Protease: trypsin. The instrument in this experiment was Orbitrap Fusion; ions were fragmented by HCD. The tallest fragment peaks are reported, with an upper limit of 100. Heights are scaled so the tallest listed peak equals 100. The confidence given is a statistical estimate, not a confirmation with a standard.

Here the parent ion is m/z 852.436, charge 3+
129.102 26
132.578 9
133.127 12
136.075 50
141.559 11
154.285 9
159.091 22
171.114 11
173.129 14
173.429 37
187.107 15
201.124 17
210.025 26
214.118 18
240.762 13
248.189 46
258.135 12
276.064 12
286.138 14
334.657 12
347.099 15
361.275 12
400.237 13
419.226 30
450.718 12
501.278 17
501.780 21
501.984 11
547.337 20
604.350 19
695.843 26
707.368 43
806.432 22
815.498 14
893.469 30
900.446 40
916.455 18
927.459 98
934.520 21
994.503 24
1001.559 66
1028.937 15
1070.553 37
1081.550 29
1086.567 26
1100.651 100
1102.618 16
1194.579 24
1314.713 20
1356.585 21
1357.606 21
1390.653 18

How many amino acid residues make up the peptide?
Length: 23 residues.

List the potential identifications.
VNLK(+4)LDQADVVDC(cam)STSVC(cam)GELPK(+4)
Probability: 99%

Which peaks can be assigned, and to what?
248.189,y2
361.275,y3
547.337,y5
707.368,y6
806.432,y7
893.469,y8
994.503,y9
1081.550,y10
1356.585,y12
214.118,b2
815.498,b7
1001.559,b9
501.278,b9^2+
1314.713,b12
133.127,y1-H2O
916.455,b17-NH3^2+
1194.579,b22-NH3^2+
286.138,int. ADV
347.099,int. C(cam)GE

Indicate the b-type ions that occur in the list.
b2, b7, b9 and b12.

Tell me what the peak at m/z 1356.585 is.
You are looking at y12 at m/z 1356.585, which corresponds to the last 12 residues (DCSTSVCGELPK), charge 1+.